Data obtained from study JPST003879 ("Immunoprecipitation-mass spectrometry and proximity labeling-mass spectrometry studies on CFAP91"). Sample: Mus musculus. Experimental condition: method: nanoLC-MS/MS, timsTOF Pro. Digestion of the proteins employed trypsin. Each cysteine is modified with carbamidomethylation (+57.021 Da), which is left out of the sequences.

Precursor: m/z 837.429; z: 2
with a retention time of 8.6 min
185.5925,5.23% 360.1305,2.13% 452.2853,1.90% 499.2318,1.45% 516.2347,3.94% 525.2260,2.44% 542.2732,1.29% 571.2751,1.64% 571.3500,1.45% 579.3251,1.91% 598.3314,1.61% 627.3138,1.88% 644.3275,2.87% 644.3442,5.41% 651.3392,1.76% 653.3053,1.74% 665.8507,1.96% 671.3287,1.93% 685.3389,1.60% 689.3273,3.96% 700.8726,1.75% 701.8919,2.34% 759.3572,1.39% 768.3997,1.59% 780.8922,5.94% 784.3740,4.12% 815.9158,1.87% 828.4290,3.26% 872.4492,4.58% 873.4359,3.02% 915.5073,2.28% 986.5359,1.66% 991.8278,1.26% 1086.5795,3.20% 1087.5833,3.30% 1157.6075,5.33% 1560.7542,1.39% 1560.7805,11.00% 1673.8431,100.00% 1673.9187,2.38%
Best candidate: LCAATATILDKPEDR [near certain]
PTMs: only the fixed ones; Formula: C70H120N20O25S; Calculated mass: 1672.8454 Da; Intensity explained: 77%; Bond coverage: 9 of 14; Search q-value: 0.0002; Neutral mass: 1672.843 Da; Order not shown by the fragments: A3-T5, P12-R15
Ion assignments: 499.2318 b5-H2O, 516.2347 y4, 627.3138 y5-NH3, 644.3442 y5, 671.3287 b7-H2O, 689.3273 b7, 700.8726 y13++, 759.3572 y6, 780.8922 y14++, 828.4290 p-H2O++, 872.4492 y7, 915.5073 b9, 1086.5795 y9, 1087.5833 y9 isotope, 1157.6075 y10, 1560.7805 y14, 1673.8431 p